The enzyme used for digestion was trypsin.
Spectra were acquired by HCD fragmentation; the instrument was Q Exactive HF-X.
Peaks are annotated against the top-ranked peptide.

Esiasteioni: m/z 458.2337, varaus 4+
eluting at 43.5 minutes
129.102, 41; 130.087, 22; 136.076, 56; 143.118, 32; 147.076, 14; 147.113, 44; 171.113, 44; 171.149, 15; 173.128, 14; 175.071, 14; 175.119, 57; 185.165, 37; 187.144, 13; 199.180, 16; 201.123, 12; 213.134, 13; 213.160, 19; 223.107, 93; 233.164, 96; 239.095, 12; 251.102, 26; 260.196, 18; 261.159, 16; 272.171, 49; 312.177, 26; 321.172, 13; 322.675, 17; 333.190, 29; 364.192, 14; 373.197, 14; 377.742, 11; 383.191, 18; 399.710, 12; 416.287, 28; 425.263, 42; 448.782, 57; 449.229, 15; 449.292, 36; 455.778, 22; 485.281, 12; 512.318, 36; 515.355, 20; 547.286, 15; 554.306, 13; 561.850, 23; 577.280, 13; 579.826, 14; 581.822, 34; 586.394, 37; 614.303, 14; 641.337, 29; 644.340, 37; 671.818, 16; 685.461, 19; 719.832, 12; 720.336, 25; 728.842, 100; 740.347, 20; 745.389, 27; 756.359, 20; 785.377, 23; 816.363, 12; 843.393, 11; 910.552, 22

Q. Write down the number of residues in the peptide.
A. Its length is 15 residues.

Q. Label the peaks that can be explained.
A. 175.119 y1 +R, 312.177 y2 +H, 425.263 y3 +I, 213.134 y3²⁺, 554.306 y4 +E, 641.337 y5 +S, 321.172 y5²⁺, 756.359 y6 +D, 843.393 y7 +S, 614.303 y10²⁺ +REV, 671.818 y11²⁺ +D, 728.842 y12²⁺ +N, 785.377 y13²⁺ +I, 261.159 b2 +FI, 719.832 y12-H2O²⁺, 720.336 y12-NH3²⁺, 233.164 a2

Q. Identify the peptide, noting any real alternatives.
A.
  FIINDREVSDSEIHR	99%